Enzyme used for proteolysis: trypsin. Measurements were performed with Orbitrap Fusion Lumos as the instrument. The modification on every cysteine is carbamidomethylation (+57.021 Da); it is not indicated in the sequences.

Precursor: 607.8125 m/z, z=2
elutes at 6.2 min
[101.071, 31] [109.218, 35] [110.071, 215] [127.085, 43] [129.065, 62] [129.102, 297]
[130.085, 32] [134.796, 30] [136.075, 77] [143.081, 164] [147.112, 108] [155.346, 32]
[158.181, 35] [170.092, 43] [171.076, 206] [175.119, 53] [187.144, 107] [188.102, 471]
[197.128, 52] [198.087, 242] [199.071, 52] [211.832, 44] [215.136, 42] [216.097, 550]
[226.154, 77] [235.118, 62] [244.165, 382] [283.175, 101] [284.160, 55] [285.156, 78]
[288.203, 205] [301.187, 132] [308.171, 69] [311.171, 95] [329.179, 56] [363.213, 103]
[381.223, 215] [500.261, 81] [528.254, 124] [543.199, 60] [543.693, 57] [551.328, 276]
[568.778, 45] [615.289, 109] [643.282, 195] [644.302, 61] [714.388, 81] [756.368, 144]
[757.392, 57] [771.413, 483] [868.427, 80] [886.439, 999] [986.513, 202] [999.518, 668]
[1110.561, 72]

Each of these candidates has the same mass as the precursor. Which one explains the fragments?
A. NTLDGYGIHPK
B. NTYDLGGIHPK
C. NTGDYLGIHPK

Which one? A, NTLDGYGIHPK.

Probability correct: 0.99
Peak identities: 110.071 -> immonium H, 129.102 -> y1-H2O, 130.085 -> y1-NH3, 136.075 -> immonium Y, 147.112 -> y1, 187.144 -> int(TL-CO), 188.102 -> a2, 197.128 -> int(TL-H2O), 198.087 -> b2-H2O, 199.071 -> b2-NH3, 215.136 -> int(TL), 216.097 -> b2, 226.154 -> y2-H2O, 235.118 -> int(HP), 244.165 -> y2, 301.187 -> a3, 308.171 -> int(GIH), 311.171 -> b3-H2O, 329.179 -> b3, 363.213 -> y3-H2O, 381.223 -> y3, 500.261 -> y9++, 551.328 -> y5, 714.388 -> y6, 771.413 -> y7, 868.427 -> y8-H2O, 886.439 -> y8, 999.518 -> y9